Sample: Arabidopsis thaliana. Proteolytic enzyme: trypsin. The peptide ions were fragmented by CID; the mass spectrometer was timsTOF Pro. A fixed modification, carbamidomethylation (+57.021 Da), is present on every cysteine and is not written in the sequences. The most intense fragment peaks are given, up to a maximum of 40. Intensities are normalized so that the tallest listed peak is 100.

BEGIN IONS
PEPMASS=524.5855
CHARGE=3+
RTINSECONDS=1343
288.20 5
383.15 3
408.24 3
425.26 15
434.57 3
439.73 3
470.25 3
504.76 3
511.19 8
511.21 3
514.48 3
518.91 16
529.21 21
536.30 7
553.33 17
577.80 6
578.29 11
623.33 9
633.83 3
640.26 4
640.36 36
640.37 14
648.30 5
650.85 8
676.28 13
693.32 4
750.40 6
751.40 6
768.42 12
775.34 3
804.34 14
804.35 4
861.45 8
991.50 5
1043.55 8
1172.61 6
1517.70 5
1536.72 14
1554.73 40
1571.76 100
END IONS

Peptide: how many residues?
It contains 12 residues.

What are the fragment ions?
1571.76 → prec
640.36 → y5
529.21 → b4
553.33 → y4
518.91 → prec-NH3^3+
425.26 → y3
804.34 → b6
676.28 → b5
768.42 → y6
578.29 → y9-NH3^2+
623.33 → y5-NH3
650.85 → y10^2+
511.19 → b4-H2O
1043.55 → y8
536.30 → y4-NH3
577.80 → y9-H2O^2+
750.40 → y6-H2O
1172.61 → y9
751.40 → y6-NH3
288.20 → y2
408.24 → y3-NH3
439.73 → y7-H2O^2+
383.15 → b3-NH3

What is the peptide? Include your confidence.
CQ[-17.0265]KEFQQSQHLR
ID confidence: 0.90